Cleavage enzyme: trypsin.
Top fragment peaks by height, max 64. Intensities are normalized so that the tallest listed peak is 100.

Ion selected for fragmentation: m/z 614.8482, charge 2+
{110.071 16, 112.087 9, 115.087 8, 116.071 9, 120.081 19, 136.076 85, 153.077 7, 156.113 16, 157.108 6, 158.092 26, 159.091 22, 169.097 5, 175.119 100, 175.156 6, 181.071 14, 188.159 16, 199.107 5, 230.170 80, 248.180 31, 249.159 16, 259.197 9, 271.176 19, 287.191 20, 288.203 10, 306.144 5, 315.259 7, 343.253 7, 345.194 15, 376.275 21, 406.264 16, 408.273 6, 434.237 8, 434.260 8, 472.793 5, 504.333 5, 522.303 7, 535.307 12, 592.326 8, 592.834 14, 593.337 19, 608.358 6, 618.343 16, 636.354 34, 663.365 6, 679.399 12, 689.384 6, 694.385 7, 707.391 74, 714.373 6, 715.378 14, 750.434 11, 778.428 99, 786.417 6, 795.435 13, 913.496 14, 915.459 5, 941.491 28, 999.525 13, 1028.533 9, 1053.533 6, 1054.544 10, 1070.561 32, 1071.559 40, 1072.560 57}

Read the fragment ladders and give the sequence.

Given a precursor m/z of 614.8482 and a charge of 2+, the neutral mass equals 1227.682 Da.

y ions: C-terminus first, starting mass water plus a proton (19.018):
y1 175.119: +156.101 = R
y2 288.203: +113.084 = L/I
y4 522.303: +234.100 = a gap that may be A + Y, or F + S, or H + P (this step gives no order)
y5 593.337: +71.034 = A
y6 694.385: +101.048 = T
y7 795.435: +101.050 = T
Whole peptide (MH+) minus the last y ion: 433.25 = a gap that may be F + G, after taking off the terminal +229.16 (this step gives no order)

From a start of one proton (1.007), the b ions read from the N-terminal end:
b1 287.191: +286.184 = G with the terminal +229.16
b2 434.260: +147.069 = F
b3 535.307: +101.047 = T
b4 636.354: +101.047 = T
b5 707.391: +71.037 = A
b6 778.428: +71.037 = A
b7 941.491: +163.063 = Y
Between the last b ion and the whole peptide (MH+ - H2O): 269.19 = a gap that may be L/I + R (this step gives no order)

Calculated mass 1227.681 Da; matched peptide (tmt)-GFTTAAYLR. Caveat: nothing in these steps tells L from I.

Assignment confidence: confident, 99%
Peak labels:
| m/z | ion |
|---|---|
| 112.09 | immonium R-NH3 |
| 120.08 | immonium F |
| 136.08 | immonium Y |
| 157.11 | y1-H2O |
| 158.09 | y1-NH3 |
| 175.12 | y1 |
| 230.17 | tag ion |
| 259.20 | a1 |
| 271.18 | y2-NH3 |
| 287.19 | b1 |
| 288.20 | y2 |
| 306.14 | internal AAY |
| 406.26 | a2 |
| 434.24 | y3-NH3 |
| 434.26 | b2 |
| 522.30 | y4 |
| 535.31 | b3 |
| 593.34 | y5 |
| 608.36 | a4 |
| 618.34 | b4-H2O |
| 636.35 | b4 |
| 679.40 | a5 |
| 689.38 | b5-H2O |
| 694.39 | y6 |
| 707.39 | b5 |
| 750.43 | a6 |
| 778.43 | b6 |
| 795.44 | y7 |
| 913.50 | a7 |
| 941.49 | b7 |